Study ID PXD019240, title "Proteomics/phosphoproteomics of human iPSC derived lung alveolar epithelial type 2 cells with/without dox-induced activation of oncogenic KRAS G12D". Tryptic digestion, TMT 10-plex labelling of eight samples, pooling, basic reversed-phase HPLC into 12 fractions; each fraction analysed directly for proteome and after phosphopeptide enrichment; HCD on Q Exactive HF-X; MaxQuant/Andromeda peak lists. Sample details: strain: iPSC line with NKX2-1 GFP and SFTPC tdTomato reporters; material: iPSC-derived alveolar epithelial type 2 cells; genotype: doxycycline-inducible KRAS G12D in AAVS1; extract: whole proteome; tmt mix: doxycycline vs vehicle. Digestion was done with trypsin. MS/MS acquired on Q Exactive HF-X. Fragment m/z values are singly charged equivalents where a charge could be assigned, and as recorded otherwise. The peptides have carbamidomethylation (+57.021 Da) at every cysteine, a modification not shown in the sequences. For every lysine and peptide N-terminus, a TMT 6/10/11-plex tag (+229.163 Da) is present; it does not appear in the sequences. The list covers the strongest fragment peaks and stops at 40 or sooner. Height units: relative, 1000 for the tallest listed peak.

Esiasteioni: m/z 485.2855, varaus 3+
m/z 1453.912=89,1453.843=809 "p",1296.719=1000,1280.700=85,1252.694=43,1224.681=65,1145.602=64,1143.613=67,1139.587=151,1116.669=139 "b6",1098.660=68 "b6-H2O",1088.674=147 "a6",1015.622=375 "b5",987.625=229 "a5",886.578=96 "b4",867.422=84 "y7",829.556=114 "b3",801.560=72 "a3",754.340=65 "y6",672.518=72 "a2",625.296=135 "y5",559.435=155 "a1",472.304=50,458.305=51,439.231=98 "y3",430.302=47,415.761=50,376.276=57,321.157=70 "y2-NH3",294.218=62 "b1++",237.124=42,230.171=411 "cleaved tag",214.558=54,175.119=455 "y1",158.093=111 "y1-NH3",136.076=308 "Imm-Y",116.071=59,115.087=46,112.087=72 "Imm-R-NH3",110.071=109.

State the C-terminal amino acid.
R (arginine).

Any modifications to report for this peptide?
No reportable modification.

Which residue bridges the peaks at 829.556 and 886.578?
The peaks are 57.022 apart, matching glycine (G) with residue mass 57.021.

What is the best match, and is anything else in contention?
- KLEGETYR, probability 0.99

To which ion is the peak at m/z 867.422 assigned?
That peak, m/z 867.422, is y7: the last 7 residues (LEGETYR), charge 1+.